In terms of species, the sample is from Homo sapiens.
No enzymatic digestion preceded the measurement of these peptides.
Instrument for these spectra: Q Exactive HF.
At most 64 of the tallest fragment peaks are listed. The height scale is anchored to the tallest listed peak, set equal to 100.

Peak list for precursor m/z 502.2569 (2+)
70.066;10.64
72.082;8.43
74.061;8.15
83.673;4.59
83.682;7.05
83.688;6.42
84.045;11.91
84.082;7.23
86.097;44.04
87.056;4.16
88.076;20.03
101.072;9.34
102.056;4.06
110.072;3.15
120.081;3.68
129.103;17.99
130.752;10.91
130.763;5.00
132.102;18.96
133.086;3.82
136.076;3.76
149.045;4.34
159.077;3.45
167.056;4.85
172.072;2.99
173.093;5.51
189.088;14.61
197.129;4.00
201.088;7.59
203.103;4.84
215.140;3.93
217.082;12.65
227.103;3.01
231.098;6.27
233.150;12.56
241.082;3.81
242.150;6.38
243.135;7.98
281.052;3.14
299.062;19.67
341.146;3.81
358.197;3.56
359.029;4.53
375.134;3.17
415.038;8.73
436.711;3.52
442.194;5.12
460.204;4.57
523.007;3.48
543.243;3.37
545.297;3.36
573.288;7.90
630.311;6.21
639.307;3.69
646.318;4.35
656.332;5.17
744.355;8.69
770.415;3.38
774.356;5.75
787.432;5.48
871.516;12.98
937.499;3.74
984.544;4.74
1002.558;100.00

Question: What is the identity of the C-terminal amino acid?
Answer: Leucine or isoleucine (L/I).

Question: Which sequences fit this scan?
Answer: SEKDIGNQL
ID confidence: 0.99

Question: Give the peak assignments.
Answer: 84.045 (imm(E-H2O)), 84.082 (imm(K-NH3)), 86.097 (imm(L/I)), 87.056 (imm(N)), 101.072 (imm(Q)), 102.056 (imm(E)), 132.102 (y(1)), 189.088 (a(2)), 217.082 (b(2)), 242.150 (y(2)-H2O), 243.135 (y(2)-NH3), 436.711 (b(8)++), 442.194 (b(4)-H2O), 460.204 (b(4)), 545.297 (a(5)), 573.288 (b(5)), 630.311 (b(6)), 744.355 (b(7)), 787.432 (y(7))

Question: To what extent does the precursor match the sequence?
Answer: Using the theoretical m/z of 502.2564, one obtains an error of +1.1 ppm.